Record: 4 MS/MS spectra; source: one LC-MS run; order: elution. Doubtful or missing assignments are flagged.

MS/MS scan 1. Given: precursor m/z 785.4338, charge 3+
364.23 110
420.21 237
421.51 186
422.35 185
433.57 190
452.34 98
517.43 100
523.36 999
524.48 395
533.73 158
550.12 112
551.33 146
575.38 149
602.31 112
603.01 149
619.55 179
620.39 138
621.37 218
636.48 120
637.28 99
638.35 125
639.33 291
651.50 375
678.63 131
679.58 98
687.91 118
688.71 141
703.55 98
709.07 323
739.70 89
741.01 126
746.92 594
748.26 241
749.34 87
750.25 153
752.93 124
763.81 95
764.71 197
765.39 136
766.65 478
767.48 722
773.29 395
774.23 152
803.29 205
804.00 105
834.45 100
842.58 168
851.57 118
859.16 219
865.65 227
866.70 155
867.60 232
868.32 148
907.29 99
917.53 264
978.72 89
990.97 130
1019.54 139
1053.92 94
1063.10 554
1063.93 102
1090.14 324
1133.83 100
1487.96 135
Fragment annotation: 868.32 = y14++, 917.53 = y15++, 1063.10 = y18++, 746.92 = y19+++, 619.55 = b6, 1133.83 = b10, 687.91 = b12++, 1487.96 = b13, 851.57 = b15++, 1090.14 = b19++, 842.58 = b15-H2O++
Proposed sequence: DLSGFVETRQQLLTLKPN(deam)HR isolated at M+1
Assignment confidence: 35%
Lower-ranked matches: DLSGFVETRQ(deam)QLLTLKPNHR isolated at M+1 (30%); DLSGFVETRQQ(deam)LLTLKPNHR isolated at M+1 (20%)

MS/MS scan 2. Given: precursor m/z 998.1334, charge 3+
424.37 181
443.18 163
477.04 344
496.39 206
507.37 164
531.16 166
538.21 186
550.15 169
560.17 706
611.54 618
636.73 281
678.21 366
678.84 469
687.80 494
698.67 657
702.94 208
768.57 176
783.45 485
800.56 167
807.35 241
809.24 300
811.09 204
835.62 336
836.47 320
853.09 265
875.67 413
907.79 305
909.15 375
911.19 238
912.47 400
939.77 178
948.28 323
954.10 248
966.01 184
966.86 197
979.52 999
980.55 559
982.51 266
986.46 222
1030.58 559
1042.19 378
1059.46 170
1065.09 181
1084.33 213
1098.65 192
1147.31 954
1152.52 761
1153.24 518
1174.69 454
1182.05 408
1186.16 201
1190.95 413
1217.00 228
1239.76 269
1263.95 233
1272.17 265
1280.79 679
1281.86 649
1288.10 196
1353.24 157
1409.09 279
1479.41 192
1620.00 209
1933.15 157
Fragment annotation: 611.54 = y4, 698.67 = y5, 835.62 = y6, 982.51 = y7, 809.24 = y12++, 853.09 = y13++, 1933.15 = y15, 966.86 = y15++, 1084.33 = y17++, 1152.52 = y18++, 1217.00 = y19++, 1174.69 = b10, 1288.10 = b11, 948.28 = b16++, 1409.09 = b23++, 800.56 = y12-H2O++, 1263.95 = b21-H2O++
Proposed sequence: FLAVEKHYADISEDQ(deam)FDFHSYC(cam)LR isolated at M+1
Assignment confidence: 85%
Lower-ranked matches: FLAVEKHYADISEDQFDFHSYC(cam)LR isolated at M+2 (5%)

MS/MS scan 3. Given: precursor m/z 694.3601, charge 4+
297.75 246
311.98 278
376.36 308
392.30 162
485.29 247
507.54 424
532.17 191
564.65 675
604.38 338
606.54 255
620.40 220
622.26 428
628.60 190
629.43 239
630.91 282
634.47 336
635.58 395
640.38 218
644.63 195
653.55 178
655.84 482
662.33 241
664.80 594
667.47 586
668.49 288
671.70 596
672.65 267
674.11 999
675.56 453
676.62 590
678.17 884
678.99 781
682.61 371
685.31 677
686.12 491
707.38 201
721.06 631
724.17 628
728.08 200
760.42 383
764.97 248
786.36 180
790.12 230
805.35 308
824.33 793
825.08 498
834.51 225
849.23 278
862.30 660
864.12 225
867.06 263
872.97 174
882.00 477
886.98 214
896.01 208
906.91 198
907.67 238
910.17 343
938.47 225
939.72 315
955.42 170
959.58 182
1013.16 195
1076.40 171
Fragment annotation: 862.30 = y8, 959.58 = y9, 667.47 = y12++, 724.17 = y13++, 824.33 = y15++, 938.47 = y17++, 1076.40 = y19++, 485.29 = b4, 622.26 = b5, 311.98 = b5++, 376.36 = b6++, 507.54 = b8++, 721.06 = b12++, 1013.16 = b17++
Proposed sequence: RTNLHEFDNEALAFRPILGSM(ox)LGR isolated at M+1
Assignment confidence: 85%
Lower-ranked matches: RTN(deam)LHEFDNEALAFRPILGSM(ox)LGR (5%); RTNLHEFDN(deam)EALAFRPILGSM(ox)LGR (5%)

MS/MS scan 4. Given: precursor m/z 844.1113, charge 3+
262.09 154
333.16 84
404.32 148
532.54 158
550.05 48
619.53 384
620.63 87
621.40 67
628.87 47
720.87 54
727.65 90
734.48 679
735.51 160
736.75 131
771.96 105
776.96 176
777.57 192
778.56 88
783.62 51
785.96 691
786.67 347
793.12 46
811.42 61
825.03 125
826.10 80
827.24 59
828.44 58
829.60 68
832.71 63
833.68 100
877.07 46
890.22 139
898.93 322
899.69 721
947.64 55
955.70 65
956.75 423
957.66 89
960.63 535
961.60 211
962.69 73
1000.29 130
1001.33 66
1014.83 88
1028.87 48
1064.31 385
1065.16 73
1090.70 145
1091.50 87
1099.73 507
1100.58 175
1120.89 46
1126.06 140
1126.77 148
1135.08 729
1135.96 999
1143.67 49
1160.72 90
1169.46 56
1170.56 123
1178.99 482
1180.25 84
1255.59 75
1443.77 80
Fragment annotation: 262.09 = y2, 333.16 = y3, 404.32 = y4, 532.54 = y5, 619.53 = y6, 734.48 = y7, 960.63 = y9, 1160.72 = y11, 955.70 = y18++, 1255.59 = b11, 785.96 = b14++, 898.93 = b16++, 956.75 = b17++, 1000.29 = b18++, 1064.31 = b19++, 1099.73 = b20++, 1135.08 = b21++, 1178.99 = b22++, 829.60 = y8-H2O, 1143.67 = y11-NH3, 793.12 = y15-H2O++, 776.96 = b14-H2O++, 833.68 = b15-H2O++, 890.22 = b16-H2O++, 1090.70 = b20-H2O++, 727.65 = b13-H2O++ or b20-H2O+++, 620.63 = y6 isotope, 735.51 = y7 isotope, 961.60 = y9 isotope
Proposed sequence: LKDC(triox)IAVHTLLDTVLLDSQAASR
Assignment confidence: 75%
Lower-ranked matches: nothing close

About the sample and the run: Source organism: Arabidopsis thaliana. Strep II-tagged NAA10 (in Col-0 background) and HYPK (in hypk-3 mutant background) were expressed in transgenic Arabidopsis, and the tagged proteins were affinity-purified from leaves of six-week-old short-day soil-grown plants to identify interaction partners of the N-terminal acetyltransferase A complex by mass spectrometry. Conditions of this sample: material: leaf; time: 6 weeks after germination; medium: soil, short-day; extract: Strep-Tactin XT affinity pull-down eluate. The protease here was trypsin. Mass spectrometer Q Exactive HF, fragmentation CID. MS2 resolution: low (0.5 m/z tolerance).